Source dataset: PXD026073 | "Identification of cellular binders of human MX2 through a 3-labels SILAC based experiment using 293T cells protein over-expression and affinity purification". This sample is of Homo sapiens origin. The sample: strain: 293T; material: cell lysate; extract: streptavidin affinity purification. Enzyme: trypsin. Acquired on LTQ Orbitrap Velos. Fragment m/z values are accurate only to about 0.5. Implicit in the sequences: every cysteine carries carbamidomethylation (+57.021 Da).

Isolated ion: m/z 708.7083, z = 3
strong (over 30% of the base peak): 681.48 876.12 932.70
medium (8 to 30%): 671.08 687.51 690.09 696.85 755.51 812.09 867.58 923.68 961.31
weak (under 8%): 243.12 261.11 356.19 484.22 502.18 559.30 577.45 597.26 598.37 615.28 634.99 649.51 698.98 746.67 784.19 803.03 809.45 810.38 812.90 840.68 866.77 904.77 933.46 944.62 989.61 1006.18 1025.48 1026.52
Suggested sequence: [+42.0106]-AM[+15.9949]LQLLQDKDTYSWLLK
Conf.: 0.75
Fragment ions:
ion	m/z
y6	809.45
y8	1025.48
y9 2+	577.45
y10 2+	634.99
y11 2+	698.98
y12 2+	755.51
y13 2+	812.09
y14 2+	876.12
y15 2+	932.70
y16 2+	1006.18
y16 3+	671.08
b2	261.11
b4	502.18
b5	615.28
b16 2+	989.61
y11-H2O 2+	690.09
y13-H2O 2+	803.03
y15-H2O 2+	923.68
b4-H2O	484.22
b5-H2O	597.26
b11-H2O 2+	649.51
b14-H2O 2+ or y14-NH3 2+	867.58
y6 isotope	810.38
y8 isotope	1026.52